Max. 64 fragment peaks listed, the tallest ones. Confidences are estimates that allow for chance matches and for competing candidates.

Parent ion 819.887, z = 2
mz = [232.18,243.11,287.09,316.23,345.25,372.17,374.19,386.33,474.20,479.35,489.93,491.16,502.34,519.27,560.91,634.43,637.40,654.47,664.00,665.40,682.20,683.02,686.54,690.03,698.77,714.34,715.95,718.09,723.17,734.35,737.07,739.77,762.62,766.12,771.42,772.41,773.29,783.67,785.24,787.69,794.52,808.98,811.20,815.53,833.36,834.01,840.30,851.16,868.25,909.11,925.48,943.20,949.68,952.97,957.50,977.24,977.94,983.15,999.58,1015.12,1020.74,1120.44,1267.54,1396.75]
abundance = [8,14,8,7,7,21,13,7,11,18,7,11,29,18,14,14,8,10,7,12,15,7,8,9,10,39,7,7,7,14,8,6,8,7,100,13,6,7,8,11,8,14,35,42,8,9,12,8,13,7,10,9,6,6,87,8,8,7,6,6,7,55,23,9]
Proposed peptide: GGQEFYWGPDKAAGR (prob. 99%)
Elemental formula: C74H103N21O22; Calculated mass: 1637.7587 Da; Explained intensity: 63%; Bond coverage: 9 of 14; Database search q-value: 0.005; Order taken from the database: G1-Q3, P9-D10, G14-R15
Fragment annotation:
| m/z | ion |
|---|---|
| 232.18 | y2 |
| 243.11 | b3 |
| 372.17 | b4 |
| 374.19 | y4 |
| 386.33 | y8²⁺ |
| 479.35 | y9²⁺ |
| 491.16 | a5 |
| 502.34 | y5 |
| 519.27 | b5 |
| 560.91 | y10²⁺ |
| 634.43 | y11²⁺ |
| 682.20 | b6 |
| 683.02 | b6 isotope |
| 690.03 | y12-H2O²⁺ |
| 698.77 | y12²⁺ |
| 714.34 | y7 |
| 771.42 | y8 |
| 772.41 | y8 isotope |
| 811.20 | parent-H2O²⁺ |
| 868.25 | b7 |
| 925.48 | b8 |
| 957.50 | y9 |
| 1120.44 | y10 |
| 1267.54 | y11 |
| 1396.75 | y12 |

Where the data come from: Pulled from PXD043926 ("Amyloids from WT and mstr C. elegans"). Sample source (organism): Caenorhabditis elegans. Experimental condition: strain: N2; genotype: wild type; material: whole worms; time: young adult; extract: amyloid enrichment (water-recovered, NaCl-precipitated insoluble fraction). Proteolysis: trypsin. Mass spectrometer: Orbitrap Fusion Lumos. Fragmentation method: HCD. MS2 resolution: low (0.5 m/z tolerance).